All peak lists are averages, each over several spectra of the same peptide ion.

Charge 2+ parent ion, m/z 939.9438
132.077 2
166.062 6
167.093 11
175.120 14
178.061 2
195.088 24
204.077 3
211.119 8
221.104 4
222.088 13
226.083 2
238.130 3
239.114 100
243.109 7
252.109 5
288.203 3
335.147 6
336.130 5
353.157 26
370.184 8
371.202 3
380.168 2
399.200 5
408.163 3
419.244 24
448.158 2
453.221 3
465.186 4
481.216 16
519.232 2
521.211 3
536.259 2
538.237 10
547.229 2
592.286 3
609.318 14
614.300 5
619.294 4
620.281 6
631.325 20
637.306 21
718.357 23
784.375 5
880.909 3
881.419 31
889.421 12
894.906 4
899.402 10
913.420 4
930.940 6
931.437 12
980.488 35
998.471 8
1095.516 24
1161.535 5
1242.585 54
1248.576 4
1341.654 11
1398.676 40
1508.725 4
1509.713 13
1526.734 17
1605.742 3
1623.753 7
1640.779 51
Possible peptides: {"THNQGVFDVYSPDMLR": 0.99}
Modifications: none
Matched intensity: 86%
Protein match: PFL-like enzyme TdcE (tdcE, P42632)
Peak identities: 175.120 [y1 +R], 288.203 [y2 +L], 419.244 [y3 +M], 631.325 [y5 +PD], 718.357 [y6 +S], 881.419 [y7 +Y], 980.488 [y8 +V], 1095.516 [y9 +D], 1242.585 [y10 +F], 1341.654 [y11 +V], 1398.676 [y12 +G], 1526.734 [y13 +Q], 1640.779 [y14 +N], 889.421 [y15^2+ +H], 239.114 [b2 +TH], 353.157 [b3 +N], 481.216 [b4 +Q], 538.237 [b5 +G], 637.306 [b6 +V], 784.375 [b7 +F], 899.402 [b8 +D], 998.471 [b9 +V], 1161.535 [b10 +Y], 1248.576 [b11 +S], 614.300 [y5-17], 1508.725 [y13-18], 1509.713 [y13-17], 1623.753 [y14-17], 880.909 [y15-17^2+], 221.104 [b2-18], 335.147 [b3-18], 336.130 [b3-17], 521.211 [b5-17], 619.294 [b6-18], 620.281 [b6-17], 211.119 [a2], 453.221 [a4], 609.318 [a6], 930.940 [parent-18^2+], 931.437 [parent-17^2+], 243.109 [internal-NQ], 252.109 [internal-HN], 380.168 [internal-HNQ], 399.200 [internal-NQGV]

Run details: Organism of origin: Escherichia coli. Fragmented by HCD.